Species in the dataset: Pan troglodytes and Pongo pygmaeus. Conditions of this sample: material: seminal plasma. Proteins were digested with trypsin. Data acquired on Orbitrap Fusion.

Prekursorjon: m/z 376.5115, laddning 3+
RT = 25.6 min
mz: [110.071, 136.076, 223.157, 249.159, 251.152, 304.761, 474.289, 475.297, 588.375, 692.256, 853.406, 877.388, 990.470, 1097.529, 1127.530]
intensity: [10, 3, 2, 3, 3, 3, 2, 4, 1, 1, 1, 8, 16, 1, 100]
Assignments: nothing assigned
Match: no peptide assigned
Observed mass: 1126.513 Da